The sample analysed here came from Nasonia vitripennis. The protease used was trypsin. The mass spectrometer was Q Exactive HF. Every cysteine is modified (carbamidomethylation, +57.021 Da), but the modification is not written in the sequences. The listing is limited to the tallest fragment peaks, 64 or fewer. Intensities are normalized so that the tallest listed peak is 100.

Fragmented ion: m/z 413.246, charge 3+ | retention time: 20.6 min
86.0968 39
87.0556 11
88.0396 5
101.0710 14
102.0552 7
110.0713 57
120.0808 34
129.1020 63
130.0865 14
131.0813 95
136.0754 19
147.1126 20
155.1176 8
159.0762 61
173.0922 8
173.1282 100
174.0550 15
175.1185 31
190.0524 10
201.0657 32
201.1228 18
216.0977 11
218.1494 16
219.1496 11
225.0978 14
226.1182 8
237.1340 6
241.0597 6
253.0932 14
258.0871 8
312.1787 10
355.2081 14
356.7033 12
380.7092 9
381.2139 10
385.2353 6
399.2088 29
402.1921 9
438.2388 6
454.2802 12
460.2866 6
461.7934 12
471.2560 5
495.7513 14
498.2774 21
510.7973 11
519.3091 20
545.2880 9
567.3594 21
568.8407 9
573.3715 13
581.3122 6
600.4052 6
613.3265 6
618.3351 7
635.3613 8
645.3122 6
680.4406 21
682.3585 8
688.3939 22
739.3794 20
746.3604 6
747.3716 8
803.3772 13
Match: TVDNKLLVHAK (confidence 99%)
Modifications: none
Chemical formula: C55H96N16O16
Monoisotopic mass: 1236.7190 Da
Bond coverage: 9 of 10
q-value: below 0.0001
Protein match: SHSP domain-containing protein (100118750, A0A7M7LVB7)
Position in protein: 160-170
Taxon: Nasonia vitripennis
Residues whose order the peaks leave open: N4-K5
Peak annotations: {"a2": 173.13, "y1-H2O": 129.10, "H immonium": 110.07, "L/I immonium": 86.10, "y5": 567.36, "y6": 680.44, "y9++": 519.31, "y1": 147.11, "b2": 201.12, "y2": 218.15, "y3": 355.21, "y1-NH3": 130.09, "y4": 454.28, "y8++": 461.79, "N immonium": 87.06, "b9++": 510.80, "y10++": 568.84, "D immonium": 88.04, "int. DNKL": 471.26}